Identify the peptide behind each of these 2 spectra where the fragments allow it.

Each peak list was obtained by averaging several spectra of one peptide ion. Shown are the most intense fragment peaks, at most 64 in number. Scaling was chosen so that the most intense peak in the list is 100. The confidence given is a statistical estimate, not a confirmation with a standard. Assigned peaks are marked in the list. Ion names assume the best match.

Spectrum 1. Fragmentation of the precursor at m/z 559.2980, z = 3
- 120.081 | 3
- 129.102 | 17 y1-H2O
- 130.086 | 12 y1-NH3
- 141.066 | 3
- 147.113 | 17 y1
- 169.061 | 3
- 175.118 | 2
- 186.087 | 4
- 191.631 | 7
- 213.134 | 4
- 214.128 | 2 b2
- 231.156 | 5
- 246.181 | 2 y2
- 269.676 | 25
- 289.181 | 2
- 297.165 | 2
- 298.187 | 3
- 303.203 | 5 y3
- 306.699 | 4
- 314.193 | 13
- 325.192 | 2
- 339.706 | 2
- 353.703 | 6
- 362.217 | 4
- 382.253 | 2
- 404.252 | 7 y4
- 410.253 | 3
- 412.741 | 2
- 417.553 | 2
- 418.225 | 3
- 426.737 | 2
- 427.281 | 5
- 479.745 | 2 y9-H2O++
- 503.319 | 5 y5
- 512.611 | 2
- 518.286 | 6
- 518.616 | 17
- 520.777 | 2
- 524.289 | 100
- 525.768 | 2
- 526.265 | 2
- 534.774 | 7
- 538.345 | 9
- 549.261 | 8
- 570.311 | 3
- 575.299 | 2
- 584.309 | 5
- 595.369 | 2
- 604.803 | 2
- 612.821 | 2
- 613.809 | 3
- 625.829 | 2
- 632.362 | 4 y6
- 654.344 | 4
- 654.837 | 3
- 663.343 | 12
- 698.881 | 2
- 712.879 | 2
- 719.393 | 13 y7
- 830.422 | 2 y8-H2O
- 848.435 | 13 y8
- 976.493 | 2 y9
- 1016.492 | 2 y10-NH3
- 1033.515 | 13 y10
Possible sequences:
1. RGM[Carbamidomethyl]LKGQESEVTGVK 75%
2. RGMLK[Carbamidomethyl]GQESEVTGVK 15%
3. [Carbamidomethyl]-RGMLKGQESEVTGVK 10%

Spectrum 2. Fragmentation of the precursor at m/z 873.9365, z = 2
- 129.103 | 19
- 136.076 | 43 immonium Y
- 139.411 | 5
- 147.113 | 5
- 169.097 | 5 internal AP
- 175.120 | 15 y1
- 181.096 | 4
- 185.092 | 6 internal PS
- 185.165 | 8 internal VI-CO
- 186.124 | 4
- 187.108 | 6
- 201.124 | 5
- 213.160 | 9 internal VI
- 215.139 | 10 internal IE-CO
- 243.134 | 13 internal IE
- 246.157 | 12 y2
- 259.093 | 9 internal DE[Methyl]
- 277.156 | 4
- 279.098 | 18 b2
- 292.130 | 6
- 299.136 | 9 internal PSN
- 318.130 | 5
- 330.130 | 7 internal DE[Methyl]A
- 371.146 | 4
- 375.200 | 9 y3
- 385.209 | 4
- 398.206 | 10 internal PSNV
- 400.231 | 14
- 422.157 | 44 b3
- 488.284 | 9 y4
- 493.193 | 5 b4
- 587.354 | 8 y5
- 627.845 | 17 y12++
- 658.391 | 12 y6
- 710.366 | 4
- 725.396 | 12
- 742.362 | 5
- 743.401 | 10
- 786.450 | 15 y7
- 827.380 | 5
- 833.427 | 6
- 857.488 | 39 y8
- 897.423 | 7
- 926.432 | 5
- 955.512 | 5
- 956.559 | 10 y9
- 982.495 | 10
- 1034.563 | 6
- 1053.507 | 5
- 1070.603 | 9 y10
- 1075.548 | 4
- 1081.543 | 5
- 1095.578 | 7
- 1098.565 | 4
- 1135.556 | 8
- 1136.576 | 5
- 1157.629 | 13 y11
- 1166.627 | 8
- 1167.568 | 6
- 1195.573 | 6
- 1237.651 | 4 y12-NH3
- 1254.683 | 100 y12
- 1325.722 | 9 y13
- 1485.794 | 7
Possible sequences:
1. YDE[Methyl]APSNVAQAVIEAR 95%

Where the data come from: Sampled organism(s): Escherichia coli. These are HCD spectra.